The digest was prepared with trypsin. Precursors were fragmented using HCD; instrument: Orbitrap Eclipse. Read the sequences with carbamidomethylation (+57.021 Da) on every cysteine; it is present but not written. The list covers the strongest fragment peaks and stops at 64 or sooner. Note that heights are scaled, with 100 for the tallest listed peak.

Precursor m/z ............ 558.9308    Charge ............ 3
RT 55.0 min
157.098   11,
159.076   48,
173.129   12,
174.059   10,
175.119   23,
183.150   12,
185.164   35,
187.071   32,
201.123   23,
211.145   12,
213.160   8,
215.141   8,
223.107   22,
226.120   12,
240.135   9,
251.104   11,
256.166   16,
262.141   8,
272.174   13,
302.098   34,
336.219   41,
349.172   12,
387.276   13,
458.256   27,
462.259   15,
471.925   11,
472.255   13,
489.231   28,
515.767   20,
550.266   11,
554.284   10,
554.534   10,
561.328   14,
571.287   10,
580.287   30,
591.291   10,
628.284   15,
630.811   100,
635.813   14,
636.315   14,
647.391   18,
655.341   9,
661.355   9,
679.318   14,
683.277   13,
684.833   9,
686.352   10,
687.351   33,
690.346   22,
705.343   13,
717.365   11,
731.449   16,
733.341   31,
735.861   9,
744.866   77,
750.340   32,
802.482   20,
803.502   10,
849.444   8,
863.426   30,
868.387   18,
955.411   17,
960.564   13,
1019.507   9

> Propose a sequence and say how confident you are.
GEDLTEDEDGGIIRR (90%)

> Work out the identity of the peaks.
159.076 is a2, 175.119 is y1, 187.071 is b2, 302.098 is b3, 336.219 is y6++, 458.256 is y8++, 515.767 is y9++, 571.287 is y10-H2O++, 580.287 is y10++, 630.811 is y11++, 687.351 is y12++, 735.861 is y13-H2O++, 744.866 is y13++

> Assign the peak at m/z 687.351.
You are looking at y12++ at m/z 687.351, which corresponds to the last 12 residues (LTEDEDGGIIRR), charge 2+.

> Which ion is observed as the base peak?
Peak at m/z 630.811, assigned y11++: the last 11 residues (TEDEDGGIIRR), charge 2+.

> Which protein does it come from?
peptidylprolyl isomerase (A0A8C2MV34), residues 139 to 153; the same sequence is also encoded elsewhere (other genes: 2).